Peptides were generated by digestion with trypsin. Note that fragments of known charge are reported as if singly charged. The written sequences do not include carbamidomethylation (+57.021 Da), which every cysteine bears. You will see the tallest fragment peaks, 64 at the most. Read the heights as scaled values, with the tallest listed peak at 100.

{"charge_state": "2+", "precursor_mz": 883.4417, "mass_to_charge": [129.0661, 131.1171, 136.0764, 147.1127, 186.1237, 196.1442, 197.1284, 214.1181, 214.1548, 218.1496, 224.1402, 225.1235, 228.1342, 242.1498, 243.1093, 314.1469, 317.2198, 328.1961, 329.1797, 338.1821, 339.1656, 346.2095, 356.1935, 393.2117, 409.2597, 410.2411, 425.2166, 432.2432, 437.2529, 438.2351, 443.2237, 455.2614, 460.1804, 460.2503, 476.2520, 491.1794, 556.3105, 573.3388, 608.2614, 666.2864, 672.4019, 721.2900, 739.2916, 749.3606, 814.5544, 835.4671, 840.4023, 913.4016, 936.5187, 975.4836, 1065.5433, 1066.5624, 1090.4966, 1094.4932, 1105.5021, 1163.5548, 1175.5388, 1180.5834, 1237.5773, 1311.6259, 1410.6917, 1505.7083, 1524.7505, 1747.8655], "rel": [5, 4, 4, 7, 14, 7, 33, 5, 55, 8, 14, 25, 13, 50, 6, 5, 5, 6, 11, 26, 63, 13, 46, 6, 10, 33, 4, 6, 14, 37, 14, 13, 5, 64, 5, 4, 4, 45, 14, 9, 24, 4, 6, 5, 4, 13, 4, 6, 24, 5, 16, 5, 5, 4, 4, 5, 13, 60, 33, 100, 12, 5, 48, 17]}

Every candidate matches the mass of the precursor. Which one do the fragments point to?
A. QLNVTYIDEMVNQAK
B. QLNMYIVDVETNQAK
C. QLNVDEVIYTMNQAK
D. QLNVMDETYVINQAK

Choice D (QLNVMDETYVINQAK).

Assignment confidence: very high
Matched peaks: 1311.6259: y(11), 460.2503: y(4), 339.1656: b(3)-NH3, 1180.5834: y(10), 214.1548: a(2), 242.1498: b(2), 1524.7505: y(13), 356.1935: b(3), 573.3388: y(5), 438.2351: b(4)-NH3, 338.1821: b(3)-H2O, 225.1235: b(2)-NH3, 672.4019: y(6), 936.5187: y(8), 1065.5433: y(9), 443.2237: y(4)-NH3, 186.1237: internal NV-CO, 437.2529: b(4)-H2O, 224.1402: b(2)-H2O, 835.4671: y(7), 346.2095: y(3), 455.2614: b(4), 1175.5388: b(10)-H2O, 228.1342: internal LN, 1410.6917: y(12), 329.1797: y(3)-NH3, 218.1496: y(2), 147.1127: y(1), 913.4016: b(8)-H2O, 328.1961: a(3), 243.1093: internal NQ, 314.1469: internal NQA, 214.1181: internal NV, 1163.5548: y(10)-NH3, 556.3105: y(5)-NH3, 1094.4932: b(9), 136.0764: imm Y